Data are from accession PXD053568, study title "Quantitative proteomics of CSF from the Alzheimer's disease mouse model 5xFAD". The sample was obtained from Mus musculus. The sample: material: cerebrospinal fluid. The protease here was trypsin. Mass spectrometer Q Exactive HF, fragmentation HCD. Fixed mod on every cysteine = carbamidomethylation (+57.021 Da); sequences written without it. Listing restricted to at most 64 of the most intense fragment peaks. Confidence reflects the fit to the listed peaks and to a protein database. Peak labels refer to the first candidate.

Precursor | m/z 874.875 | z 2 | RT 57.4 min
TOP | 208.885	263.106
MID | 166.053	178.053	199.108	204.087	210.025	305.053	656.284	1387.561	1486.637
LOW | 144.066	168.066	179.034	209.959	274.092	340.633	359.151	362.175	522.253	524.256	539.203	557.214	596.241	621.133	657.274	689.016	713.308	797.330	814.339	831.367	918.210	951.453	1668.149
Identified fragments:
166.053 y1
263.106 y2
362.175 y3
557.214 b5
656.284 b6
713.308 b7
1387.561 b13
1486.637 b14
199.108 y2-CH4SO
539.203 b5-H2O
Rank 1: SCHTAVGTSEGWNVPM(+15.99) (almost certain, 98%)
PTMs: oxidation on M16
Elemental formula: C72H109N21O26S2
Bond coverage: 6 of 15
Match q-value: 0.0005
Protein match: Inhibitor of carbonic anhydrase (Inhca, Q9DBD0)
Residues: 469-484
Taxon: Mus musculus
Precursor neutral mass: 1747.735 Da
Peptide ends: one end was not made by the enzyme
Residues whose order the peaks leave open: S1-A5, T8-N13